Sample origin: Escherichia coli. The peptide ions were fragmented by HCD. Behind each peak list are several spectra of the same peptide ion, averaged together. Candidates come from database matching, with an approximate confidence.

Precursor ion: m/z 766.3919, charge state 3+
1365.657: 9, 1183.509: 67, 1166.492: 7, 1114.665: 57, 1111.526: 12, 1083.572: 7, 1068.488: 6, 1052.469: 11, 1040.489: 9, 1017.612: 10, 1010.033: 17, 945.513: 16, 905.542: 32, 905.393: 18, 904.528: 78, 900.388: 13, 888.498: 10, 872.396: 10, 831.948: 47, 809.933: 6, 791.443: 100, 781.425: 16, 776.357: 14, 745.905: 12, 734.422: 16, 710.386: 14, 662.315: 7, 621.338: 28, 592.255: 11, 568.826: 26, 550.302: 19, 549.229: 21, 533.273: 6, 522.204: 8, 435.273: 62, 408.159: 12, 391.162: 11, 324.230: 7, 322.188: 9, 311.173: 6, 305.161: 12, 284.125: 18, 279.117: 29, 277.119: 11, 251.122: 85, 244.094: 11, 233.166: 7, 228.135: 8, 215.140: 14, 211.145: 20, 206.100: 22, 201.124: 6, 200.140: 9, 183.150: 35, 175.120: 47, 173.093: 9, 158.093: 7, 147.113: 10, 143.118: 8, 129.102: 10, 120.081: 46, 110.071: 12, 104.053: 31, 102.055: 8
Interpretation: MFENITAAPADPILGLADLFR with a sodium ion in place of a proton (+21.982 Da); the site is not settled
Conf.: 99%
Taxon: Escherichia coli
Assignments: imm(E) (102.06), imm(M) (104.05), imm(F) (120.08), y1-17 (158.09), internal-TA (173.09), y1 (175.12), internal-PI-28 (183.15), internal-NI-28 (200.14), internal-PI (211.15), internal-IT (215.14), internal-NI (228.14), internal-EN (244.09), a2 (251.12), internal-FE (277.12), b2 (279.12), y2-17 (305.16), y5^2 (311.17), y2 (322.19), internal-PIL (324.23), internal-FEN (391.16), b3 (408.16), y3 (435.27), b4 (522.20), y4-17 (533.27), y4 (550.30), y5 (621.34), y13^2 (710.39), y6 (734.42), y14^2 (745.91), y15^2 (781.43), y7 (791.44), y16^2 (831.95), y17^2 (888.50), y8 (904.53), y8 13C (905.54), y18^2 (945.51), y19^2 (1010.03), y9 (1017.61), y20^2 (1083.57), y10 (1114.67), b11-17 (1166.49), b11 (1183.51)